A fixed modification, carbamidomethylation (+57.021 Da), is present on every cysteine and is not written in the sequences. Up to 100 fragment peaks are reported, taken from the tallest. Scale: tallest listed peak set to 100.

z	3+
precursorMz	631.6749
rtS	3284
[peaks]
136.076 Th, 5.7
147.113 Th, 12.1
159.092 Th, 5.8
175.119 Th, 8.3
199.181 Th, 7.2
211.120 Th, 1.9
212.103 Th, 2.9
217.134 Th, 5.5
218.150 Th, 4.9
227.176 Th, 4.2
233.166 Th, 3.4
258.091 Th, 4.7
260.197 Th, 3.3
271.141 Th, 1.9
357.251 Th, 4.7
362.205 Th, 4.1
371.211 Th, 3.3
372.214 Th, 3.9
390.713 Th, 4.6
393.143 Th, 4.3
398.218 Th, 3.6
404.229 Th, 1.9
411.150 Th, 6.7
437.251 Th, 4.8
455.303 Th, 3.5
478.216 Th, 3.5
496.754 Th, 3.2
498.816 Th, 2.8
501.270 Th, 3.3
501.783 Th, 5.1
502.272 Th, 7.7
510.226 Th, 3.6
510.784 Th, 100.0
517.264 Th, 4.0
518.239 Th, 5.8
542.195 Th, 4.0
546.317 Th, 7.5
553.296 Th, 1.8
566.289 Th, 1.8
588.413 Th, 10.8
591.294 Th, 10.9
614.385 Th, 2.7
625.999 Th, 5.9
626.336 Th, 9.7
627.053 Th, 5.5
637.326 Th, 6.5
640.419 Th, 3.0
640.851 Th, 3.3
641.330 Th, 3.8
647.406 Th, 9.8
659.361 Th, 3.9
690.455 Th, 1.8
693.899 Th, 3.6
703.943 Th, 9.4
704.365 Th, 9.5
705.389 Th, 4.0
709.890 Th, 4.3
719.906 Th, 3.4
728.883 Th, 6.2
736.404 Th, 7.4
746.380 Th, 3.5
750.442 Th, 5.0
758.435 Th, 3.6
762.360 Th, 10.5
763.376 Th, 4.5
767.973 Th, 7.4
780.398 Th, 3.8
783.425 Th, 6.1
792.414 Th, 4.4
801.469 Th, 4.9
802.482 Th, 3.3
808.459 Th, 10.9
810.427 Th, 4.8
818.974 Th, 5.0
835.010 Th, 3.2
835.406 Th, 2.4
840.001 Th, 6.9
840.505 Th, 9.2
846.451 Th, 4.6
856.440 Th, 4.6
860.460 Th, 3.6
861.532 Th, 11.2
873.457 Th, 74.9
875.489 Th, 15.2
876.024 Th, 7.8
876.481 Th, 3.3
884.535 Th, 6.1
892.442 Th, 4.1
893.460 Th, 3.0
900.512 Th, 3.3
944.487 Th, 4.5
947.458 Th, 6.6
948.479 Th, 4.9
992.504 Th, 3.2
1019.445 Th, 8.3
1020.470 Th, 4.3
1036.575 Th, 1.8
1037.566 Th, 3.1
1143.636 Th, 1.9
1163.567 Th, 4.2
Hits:
1. NGRFALVDQRVAEYVR, almost certain, 99%
Modified residues: none
Molecular formula: C83H133N27O24
Matched intensity: 43%
Bonds covered: 12 of 15
Stretches of unproven order: N1-R3, A5-L6
Annotated peaks: 136.076 = imm. Y | 175.119 = y1 | 371.211 = b7-NH3²⁺ | 437.251 = y3 | 501.270 = b9²⁺ | 501.783 = y8-H2O²⁺ | 502.272 = y8-NH3²⁺ | 510.784 = y8²⁺ | 566.289 = y4 | 625.999 = prec-NH3³⁺ | 626.336 = prec-NH3³⁺+i | 637.326 = y5 | 659.361 = b6 | 709.890 = y12²⁺ | 728.883 = b13²⁺ | 736.404 = y6 | 758.435 = b7 | 783.425 = y13²⁺ | 810.427 = b14²⁺ | 856.440 = b8-NH3 | 873.457 = b8 | 875.489 = y7-NH3

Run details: organism=Homo sapiens. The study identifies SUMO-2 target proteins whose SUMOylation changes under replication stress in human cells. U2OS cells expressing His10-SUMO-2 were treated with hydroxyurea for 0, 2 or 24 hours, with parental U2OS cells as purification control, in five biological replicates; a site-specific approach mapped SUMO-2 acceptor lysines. The sample: strain: U2OS; treatment: hydroxyurea; time: 24 h; extract: His10-SUMO-2 conjugate purification (denaturing). The sample was digested using trypsin. The spectra were recorded with HCD fragmentation.